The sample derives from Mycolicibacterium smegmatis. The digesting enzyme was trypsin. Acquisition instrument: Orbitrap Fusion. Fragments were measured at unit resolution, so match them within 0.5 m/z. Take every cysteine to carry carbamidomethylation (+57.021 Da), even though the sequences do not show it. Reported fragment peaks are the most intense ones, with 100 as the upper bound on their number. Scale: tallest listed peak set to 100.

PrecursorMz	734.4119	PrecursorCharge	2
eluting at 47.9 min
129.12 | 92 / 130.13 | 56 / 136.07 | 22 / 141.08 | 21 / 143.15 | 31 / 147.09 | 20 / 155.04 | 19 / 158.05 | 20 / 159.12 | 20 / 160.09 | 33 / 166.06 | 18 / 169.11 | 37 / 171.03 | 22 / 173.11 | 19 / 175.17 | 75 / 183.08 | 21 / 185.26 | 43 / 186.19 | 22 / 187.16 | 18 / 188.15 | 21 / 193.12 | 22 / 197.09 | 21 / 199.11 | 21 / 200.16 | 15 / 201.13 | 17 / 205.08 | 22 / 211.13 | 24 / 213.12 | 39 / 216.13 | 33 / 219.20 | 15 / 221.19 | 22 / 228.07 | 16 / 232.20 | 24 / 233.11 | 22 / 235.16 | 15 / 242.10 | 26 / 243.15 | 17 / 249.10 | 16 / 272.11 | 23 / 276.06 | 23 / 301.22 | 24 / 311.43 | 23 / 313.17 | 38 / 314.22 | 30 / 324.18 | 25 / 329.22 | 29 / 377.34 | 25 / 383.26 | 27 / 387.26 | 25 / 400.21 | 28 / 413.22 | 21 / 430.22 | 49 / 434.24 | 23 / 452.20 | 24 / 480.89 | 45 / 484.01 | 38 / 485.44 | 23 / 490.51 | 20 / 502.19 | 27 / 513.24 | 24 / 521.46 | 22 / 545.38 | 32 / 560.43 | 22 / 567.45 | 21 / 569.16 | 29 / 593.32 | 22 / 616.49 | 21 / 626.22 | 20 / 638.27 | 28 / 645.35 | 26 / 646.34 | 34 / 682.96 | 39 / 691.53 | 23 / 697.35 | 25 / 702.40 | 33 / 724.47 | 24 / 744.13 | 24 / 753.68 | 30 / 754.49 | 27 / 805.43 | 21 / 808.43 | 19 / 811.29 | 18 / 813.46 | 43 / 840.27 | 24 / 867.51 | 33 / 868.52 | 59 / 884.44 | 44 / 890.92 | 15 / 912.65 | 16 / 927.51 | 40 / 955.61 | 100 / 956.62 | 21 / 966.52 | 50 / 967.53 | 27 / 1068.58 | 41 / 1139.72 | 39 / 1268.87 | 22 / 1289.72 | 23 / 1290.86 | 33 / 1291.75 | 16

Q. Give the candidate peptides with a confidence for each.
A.
1. KAEAIAAVPDDLVR (99%)

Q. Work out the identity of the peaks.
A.
175.17 y1
183.08 b2-NH3
200.16 b2
301.22 a3
329.22 b3
383.26 b4-NH3
387.26 y3
400.21 b4
484.01 b10^2
502.19 y4
513.24 b5
697.35 y6-NH3
813.46 y7
884.44 y8
955.61 y9
956.62 y9 isotope
966.52 b10
967.53 b10 isotope
1068.58 y10
1139.72 y11

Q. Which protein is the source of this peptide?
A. Oxidoreductase (MSMEG_1566, A0QSQ7), residues 284 to 297; the same sequence is also encoded elsewhere (other genes: 1).

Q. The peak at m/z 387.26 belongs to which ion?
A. The identity of the m/z 387.26 peak is y3: the last 3 residues (LVR), charge 1+.

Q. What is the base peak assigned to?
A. The identity of the m/z 955.61 peak is y9: the last 9 residues (AAVPDDLVR), charge 1+.